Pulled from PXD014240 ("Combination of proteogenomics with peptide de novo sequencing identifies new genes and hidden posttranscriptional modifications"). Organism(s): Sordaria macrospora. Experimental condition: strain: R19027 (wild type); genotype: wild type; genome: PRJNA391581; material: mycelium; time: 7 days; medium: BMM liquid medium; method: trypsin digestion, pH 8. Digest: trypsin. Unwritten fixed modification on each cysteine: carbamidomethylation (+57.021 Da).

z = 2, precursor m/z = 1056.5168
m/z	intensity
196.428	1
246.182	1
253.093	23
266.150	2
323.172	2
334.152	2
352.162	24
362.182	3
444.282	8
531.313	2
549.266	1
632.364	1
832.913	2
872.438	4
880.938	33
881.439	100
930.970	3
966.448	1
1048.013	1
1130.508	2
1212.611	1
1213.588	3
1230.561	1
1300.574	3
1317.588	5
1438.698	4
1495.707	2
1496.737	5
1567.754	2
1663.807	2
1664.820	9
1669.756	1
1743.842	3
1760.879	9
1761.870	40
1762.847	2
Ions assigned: y2 = 246.182 | y4 = 444.282 | y5 = 531.313 | y6 = 632.364 | y12 = 1212.611 | y14 = 1438.698 | y15 = 1495.707 | y17 = 1663.807 | y18 = 1760.879 | y18++ = 880.938 | b2 = 253.093 | b3 = 352.162 | b14 = 1317.588 | y18-NH3 = 1743.842 | y18-NH3++ = 872.438 | b3-H2O = 334.152 | parent-NH3++ = 1048.013 | internal PPA = 266.150 | internal PPAG = 323.172 | internal PPAGPE = 549.266
First choice: DHVPPAGPEGSTTAYTSPTVK
P(correct): 99%
Mods: none | Monoisotopic mass: 2111.0171 Da | Mass error: +0.9 ppm | Share of listed intensity explained: 42% | Bond coverage: 11 of 20 | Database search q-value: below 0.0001 | From protein: GST N-terminal domain-containing protein (SMACR_00542, A0A8S9A122) | Protein positions: 56-76 | Protein's organism: Sordaria macrospora | Neutral mass: 2111.019 Da | Order not fixed by the main ion series: D1-H2, P5-A6, P8-E9, G10-A14, P18-T19, V20-K21